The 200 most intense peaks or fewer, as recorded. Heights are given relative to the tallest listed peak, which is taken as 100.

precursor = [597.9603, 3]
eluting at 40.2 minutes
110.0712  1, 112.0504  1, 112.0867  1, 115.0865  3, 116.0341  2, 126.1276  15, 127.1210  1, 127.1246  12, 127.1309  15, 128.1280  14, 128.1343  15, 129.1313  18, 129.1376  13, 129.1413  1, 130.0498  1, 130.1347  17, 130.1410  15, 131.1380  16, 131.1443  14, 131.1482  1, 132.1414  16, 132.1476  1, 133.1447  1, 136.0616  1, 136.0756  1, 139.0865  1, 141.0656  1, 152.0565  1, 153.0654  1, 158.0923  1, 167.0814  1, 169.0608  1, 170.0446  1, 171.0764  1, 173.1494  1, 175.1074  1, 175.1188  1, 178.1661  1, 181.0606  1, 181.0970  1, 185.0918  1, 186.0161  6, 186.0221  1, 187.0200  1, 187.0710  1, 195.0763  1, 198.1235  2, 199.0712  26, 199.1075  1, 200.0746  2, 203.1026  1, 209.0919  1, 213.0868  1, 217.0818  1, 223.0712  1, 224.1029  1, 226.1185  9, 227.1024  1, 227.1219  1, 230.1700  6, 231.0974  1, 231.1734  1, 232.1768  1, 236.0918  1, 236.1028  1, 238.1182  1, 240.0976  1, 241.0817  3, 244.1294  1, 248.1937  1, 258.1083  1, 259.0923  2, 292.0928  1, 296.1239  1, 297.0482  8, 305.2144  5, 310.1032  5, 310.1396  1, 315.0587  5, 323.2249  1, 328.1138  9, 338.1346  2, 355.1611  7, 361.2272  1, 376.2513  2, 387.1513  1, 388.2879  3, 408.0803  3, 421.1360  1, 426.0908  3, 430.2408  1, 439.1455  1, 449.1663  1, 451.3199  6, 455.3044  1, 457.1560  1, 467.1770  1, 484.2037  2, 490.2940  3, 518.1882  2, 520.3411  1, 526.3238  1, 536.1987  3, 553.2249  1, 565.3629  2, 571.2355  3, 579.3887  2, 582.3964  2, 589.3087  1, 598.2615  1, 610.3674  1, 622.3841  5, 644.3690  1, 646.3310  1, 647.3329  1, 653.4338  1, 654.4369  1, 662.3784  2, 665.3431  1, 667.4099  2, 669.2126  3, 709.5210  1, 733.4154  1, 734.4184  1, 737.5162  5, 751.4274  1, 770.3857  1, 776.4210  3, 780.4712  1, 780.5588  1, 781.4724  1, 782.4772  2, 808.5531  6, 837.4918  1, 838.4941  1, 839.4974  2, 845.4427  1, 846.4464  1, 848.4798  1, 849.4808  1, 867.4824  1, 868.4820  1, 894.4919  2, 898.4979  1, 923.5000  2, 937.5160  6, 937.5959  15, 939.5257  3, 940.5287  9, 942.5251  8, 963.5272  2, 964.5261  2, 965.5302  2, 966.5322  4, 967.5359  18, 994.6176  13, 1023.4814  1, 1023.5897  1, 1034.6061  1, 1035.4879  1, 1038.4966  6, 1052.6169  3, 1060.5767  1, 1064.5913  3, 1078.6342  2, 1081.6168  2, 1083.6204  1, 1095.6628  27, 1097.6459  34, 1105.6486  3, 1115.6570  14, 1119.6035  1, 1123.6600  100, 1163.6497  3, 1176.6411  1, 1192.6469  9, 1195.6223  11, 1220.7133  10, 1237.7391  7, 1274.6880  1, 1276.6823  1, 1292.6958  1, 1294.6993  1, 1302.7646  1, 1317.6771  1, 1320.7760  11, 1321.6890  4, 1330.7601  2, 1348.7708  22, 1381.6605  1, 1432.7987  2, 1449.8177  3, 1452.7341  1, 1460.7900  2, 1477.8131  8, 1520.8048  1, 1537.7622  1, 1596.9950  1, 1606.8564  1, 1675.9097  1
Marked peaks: 186.0161 y1+, 315.0587 y2+, 669.2126 y5+, 737.5162 b1+, 808.5531 b2+, 937.5959 b3+, 994.6176 b4+, 1123.6600 b5+, 1220.7133 b6+, 1348.7708 b7+, 1477.8131 b8+, 1606.8564 b9+, 217.0818 y2-H3PO4+, 297.0482 y2-H2O+, 426.0908 y3-H2O+, 571.2355 y5-H3PO4+, 1105.6486 b5-H2O+, 1330.7601 b7-H2O+, 1460.7900 b8-NH3+, 709.5210 a1+, 780.5588 a2+, 1095.6628 a5+, 1320.7760 a7+, 1449.8177 a8+, 240.0976 int(AEG-H2O), 258.1083 int(AEG), 355.1611 int(EPQ), 387.1513 int(QEE), 484.2037 int(EPQE), 305.2144 whole tag, 126.1276 reporter, 127.1210 reporter, 127.1246 reporter, 127.1309 reporter, 128.1280 reporter, 128.1343 reporter, 129.1313 reporter, 129.1376 reporter, 129.1413 reporter, 130.1347 reporter, 130.1410 reporter, 131.1380 reporter, 131.1443 reporter, 131.1482 reporter, 132.1414 reporter, 132.1476 reporter, 133.1447 reporter, 187.0200 y1+ iso1
Leading candidate: (tmtpro)-K(tmtpro)AEGEPQEES(ph)
Confidence in the match: 99%
Also possible: none close
Monoisotopic mass: 1790.8585 Da
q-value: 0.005
Specificity: one end was not made by the enzyme

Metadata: The sample comes from Mus musculus. Conditions of this sample: material: chondrocytes; extract: phosphopeptide enriched (Fe-NTA); fraction: 04. The proteins were cleaved with trypsin. Acquired on Orbitrap Fusion Lumos.